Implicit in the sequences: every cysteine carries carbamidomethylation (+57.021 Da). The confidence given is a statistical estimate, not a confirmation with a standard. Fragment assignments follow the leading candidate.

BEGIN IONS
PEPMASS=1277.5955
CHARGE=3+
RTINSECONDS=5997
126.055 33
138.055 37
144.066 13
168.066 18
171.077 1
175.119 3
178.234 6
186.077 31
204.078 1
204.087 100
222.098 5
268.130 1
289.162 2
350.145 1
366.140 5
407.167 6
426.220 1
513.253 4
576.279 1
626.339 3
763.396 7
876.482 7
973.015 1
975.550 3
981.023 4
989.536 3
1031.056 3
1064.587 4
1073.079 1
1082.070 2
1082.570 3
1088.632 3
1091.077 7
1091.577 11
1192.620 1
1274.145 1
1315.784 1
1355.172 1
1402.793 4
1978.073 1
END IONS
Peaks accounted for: y1 = 175.119 | y2 = 289.162 | y3 = 426.220 | y4 = 513.253 | y5 = 626.339 | y6 = 763.396 | y7 = 876.482 | y8 = 975.550 | y9 = 1088.632 | y12 = 1402.793 | b5 = 576.279 | oxonium HexNAc fragment = 138.055 | oxonium HexNAc fragment = 144.066 | oxonium HexNAc-2H2O = 168.066 | oxonium HexNAc-H2O = 186.077 | oxonium HexNAc = 204.087 | oxonium HexHexNAc = 366.140 | Y0++ = 989.536 | Y1++ = 1091.077 | Y2++ = 1192.620 | Y0 = 1978.073 | Y1++ iso1 = 1091.577
Suggested sequence: NSFNISNLLVLHLSHNR with an N-glycan of about 1851 Da, composition not settled, taking the precursor as the M+2 isotope peak
Match confidence: fairly confident
Next best: none

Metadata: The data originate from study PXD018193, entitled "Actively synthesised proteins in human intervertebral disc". Sample origin: Homo sapiens. Digestion of the proteins employed trypsin. Note that the data were acquired on Orbitrap Fusion Lumos with HCD fragmentation.